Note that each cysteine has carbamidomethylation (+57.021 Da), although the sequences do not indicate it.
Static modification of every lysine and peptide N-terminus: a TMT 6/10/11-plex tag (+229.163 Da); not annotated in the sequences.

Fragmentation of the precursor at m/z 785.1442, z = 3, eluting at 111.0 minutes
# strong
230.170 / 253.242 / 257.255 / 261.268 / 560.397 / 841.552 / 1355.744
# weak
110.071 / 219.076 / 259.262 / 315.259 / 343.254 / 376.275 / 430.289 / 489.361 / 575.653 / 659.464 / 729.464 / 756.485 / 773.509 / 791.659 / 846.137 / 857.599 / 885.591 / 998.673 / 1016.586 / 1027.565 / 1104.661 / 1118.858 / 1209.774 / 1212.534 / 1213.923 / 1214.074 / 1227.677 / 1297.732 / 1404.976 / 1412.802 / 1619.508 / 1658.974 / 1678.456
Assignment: GQLKLPNQNENVALK
Match probability: 99%
Molecular formula: C96[13C]12H184N25[15N]3O29; Calculated mass: 2352.4098 Da; From protein: Receptor-interacting serine/threonine-protein kinase 5 (MGAL_10B022199, A0A8B6D3Z5); Protein positions: 699-713; Observed mass: 2352.411 Da; Stretches of unproven order: G1-K4, P6-N7, N9-E10
Identified fragments:
intact tag	230.170
y1	376.275
y2	489.361
y3	560.397
y4	659.464
y5-NH3	756.485
y5	773.509
a4	857.599
b4	885.591
b5	998.673
y7	1016.586
b7	1209.774
y10	1355.744

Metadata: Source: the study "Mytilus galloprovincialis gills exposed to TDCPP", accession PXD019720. organism=Mytilus galloprovincialis. Conditions of this sample: run type: fraction series; material: gills; mixed conditions: control, solvent control (acetone) and TDCPP 10 µg/L at 7 and 28 days; extract: high pH reversed-phase peptide fraction; fraction: fraction 7. Proteins were digested with trypsin. Acquisition instrument: LTQ Orbitrap Elite.